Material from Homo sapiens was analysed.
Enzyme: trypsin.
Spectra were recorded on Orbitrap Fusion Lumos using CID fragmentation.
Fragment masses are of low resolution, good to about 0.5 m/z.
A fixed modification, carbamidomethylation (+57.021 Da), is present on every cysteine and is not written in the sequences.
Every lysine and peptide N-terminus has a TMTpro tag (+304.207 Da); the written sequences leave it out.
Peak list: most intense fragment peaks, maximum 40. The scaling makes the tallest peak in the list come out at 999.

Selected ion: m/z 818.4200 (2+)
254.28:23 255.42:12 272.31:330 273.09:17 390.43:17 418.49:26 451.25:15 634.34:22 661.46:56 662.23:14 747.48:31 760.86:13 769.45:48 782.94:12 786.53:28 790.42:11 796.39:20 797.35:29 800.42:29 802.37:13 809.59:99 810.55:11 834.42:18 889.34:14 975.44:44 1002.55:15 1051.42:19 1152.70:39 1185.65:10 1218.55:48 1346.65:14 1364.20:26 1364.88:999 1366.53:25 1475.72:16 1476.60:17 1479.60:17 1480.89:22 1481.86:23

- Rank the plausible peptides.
  ISELSGCTPDPR
Estimated probability: 0.99
Runners-up: none in contention

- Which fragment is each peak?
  {"1364.88": "b10", "272.31": "y2", "809.59": "parent-H2O^2", "1218.55": "y11", "1152.70": "b8", "747.48": "b4", "418.49": "b1", "254.28": "y2-H2O", "634.34": "b3"}